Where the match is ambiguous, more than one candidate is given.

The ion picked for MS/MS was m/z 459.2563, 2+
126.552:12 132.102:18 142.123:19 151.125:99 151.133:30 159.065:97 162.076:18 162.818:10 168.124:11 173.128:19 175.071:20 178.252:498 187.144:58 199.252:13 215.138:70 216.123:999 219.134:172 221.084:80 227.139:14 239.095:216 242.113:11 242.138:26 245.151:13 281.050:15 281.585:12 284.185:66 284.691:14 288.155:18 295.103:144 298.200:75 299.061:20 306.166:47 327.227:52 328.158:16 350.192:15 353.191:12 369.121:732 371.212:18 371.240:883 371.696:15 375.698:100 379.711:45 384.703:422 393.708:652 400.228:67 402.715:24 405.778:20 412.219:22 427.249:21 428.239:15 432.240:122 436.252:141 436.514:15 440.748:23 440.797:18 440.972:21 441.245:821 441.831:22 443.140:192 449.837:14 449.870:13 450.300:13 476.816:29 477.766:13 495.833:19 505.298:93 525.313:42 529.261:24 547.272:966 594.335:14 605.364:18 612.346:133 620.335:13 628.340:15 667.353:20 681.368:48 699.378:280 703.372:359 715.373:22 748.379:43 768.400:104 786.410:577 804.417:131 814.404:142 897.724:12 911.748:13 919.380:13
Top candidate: LTRPGSSSL (secure, 99%)
Modifications: none | Elemental formula: C38H68N12O14 | Precursor mass error: +0.3 ppm | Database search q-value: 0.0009 | Source protein: Pleckstrin homology domain-containing family A member 2 (PLEKHA2, Q9HB19) | Location: 315-323 | Organism: Homo sapiens | Observed mass: 916.498 Da | Stretches of unproven order: P4-G5
Assigned peaks:
- 132.102: y1
- 219.134: y2
- 306.166: y3
- 547.272: y6
- 703.372: y7
- 804.417: y8
- 402.715: y8^2+
- 215.138: b2
- 371.240: b3
- 525.313: b5
- 612.346: b6
- 699.378: b7
- 350.192: b7^2+
- 786.410: b8
- 393.708: b8^2+
- 288.155: y3-H2O
- 529.261: y6-H2O
- 594.335: b6-H2O
- 681.368: b7-H2O
- 768.400: b8-H2O
- 384.703: b8-H2O^2+
- 187.144: a2
- 175.071: internal SS
- 242.113: internal PGS

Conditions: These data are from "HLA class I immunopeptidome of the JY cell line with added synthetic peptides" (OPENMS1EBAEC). The sample was sourced from Homo sapiens. Conditions of this sample: strain: JY cell line. The peptides were not produced by a protease digestion step. Dissociation method: CID.